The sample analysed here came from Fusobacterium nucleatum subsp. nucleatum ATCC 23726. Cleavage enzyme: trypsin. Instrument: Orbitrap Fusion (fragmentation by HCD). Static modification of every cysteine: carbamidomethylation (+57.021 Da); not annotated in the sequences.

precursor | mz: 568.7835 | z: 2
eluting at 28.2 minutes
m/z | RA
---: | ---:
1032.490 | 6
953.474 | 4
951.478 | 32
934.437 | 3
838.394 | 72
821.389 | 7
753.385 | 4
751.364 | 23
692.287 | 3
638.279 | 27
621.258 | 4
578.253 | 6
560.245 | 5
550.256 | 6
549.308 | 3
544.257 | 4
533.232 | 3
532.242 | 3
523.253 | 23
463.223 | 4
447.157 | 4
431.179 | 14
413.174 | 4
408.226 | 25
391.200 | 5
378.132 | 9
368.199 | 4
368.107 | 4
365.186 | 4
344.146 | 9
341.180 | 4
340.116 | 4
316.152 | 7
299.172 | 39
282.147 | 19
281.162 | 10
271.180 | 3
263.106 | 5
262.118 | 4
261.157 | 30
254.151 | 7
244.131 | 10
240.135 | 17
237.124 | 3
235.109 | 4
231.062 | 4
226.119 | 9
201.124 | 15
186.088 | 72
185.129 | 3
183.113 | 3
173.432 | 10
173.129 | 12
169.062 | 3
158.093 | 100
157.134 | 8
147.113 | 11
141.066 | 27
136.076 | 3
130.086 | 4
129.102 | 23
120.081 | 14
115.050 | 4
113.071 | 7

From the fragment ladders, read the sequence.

The precursor, m/z 568.7835 with charge state 2+, has neutral mass 1135.552 Da.

y series, read from the C-terminus, beginning at water plus a proton (19.018):
y1 147.113: +128.095 = K
y2 261.157: +114.044 = N
y3 408.226: +147.069 = F
y4 523.253: +115.027 = D
y5 638.279: +115.026 = D
y6 751.364: +113.085 = L/I
y7 838.394: +87.030 = S
y8 951.478: +113.084 = L/I
Beyond the last y ion, up to the whole peptide (MH+): 185.08 = a gap that could be A + N, or G + Q

b-ion series, N-terminus onward, starting at 1.007 (a proton):
b2 186.088: +185.081 = a gap that could be A + N, or G + Q
b3 299.172: +113.084 = L/I

These steps get as far as [185.081 Da]LSLDDFNK, leaving the gaps open. L = Leu or Ile.

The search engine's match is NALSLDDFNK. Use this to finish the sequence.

Gap 185.081 -> NA (185.080)
Its calculated mass is 1135.551 Da, and the precursor gives 1135.552.

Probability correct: 0.99
Peak annotations:
* 120.081 = F immonium
* 129.102 = y1-H2O
* 130.086 = y1-NH3
* 147.113 = y1
* 157.134 = AL-CO internal
* 158.093 = a2
* 169.062 = b2-NH3
* 173.129 = LS-CO internal
* 183.113 = LS-H2O internal
* 185.129 = AL internal
* 186.088 = b2
* 201.124 = LS internal
* 231.062 = DD internal
* 235.109 = DF-CO internal
* 244.131 = y2-NH3
* 261.157 = y2
* 262.118 = FN internal
* 263.106 = DF internal
* 271.180 = a3
* 281.162 = b3-H2O
* 282.147 = b3-NH3
* 299.172 = b3
* 316.152 = SLD internal
* 344.146 = LDD internal
* 378.132 = DDF internal
* 391.200 = y3-NH3
* 408.226 = y3
* 431.179 = SLDD internal
* 523.253 = y4
* 621.258 = y5-NH3
* 638.279 = y5
* 751.364 = y6
* 838.394 = y7
* 951.478 = y8